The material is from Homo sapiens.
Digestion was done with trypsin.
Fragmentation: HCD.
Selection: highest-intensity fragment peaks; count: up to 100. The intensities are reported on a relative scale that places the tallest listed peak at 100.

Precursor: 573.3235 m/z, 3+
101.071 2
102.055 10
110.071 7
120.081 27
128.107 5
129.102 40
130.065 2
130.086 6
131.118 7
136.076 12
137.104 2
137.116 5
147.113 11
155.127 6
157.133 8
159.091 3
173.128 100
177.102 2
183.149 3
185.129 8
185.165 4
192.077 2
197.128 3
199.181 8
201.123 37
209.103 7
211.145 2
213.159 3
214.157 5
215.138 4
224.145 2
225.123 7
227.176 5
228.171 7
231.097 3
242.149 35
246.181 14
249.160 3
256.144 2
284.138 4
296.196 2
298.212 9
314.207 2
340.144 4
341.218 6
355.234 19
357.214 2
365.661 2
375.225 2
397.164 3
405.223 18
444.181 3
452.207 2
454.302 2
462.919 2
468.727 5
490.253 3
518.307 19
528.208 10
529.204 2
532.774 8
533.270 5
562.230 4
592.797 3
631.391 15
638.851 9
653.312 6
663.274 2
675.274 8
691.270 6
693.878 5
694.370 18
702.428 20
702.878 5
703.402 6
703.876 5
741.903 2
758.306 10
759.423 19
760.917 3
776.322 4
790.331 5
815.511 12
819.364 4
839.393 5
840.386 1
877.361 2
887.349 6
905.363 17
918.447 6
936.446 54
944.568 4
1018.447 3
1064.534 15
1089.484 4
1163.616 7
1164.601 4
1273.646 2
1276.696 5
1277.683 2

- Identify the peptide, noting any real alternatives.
  SILQLVKPWYDEVK (confidence 0.99)

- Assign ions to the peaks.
  101.071 (imm. Q), 102.055 (imm. E), 129.102 (y1-H2O), 130.086 (y1-NH3), 136.076 (imm. Y), 147.113 (y1), 159.091 (imm. W), 173.128 (a2), 185.165 (internal LV-CO), 199.181 (internal IL-CO), 201.123 (b2), 213.159 (internal LV), 214.157 (internal LQ-CO), 227.176 (internal IL), 228.171 (y2-H2O), 242.149 (internal LQ), 246.181 (y2), 256.144 (internal PW-CO), 284.138 (internal PW), 296.196 (b3-H2O), 314.207 (b3), 341.218 (internal QLV), 355.234 (internal ILQ), 357.214 (y3-H2O), 375.225 (y3), 454.302 (internal LQLV), 468.727 (y7 2+), 490.253 (y4), 532.774 (y8 2+), 562.230 (internal PWYD), 638.851 (y10 2+), 653.312 (y5), 691.270 (internal PWYDE), 693.878 (y11-H2O 2+), 694.370 (y11-NH3 2+), 702.878 (y11 2+), 759.423 (y12 2+), 839.393 (y6), 936.446 (y7), 1064.534 (y8), 1163.616 (y9), 1276.696 (y10)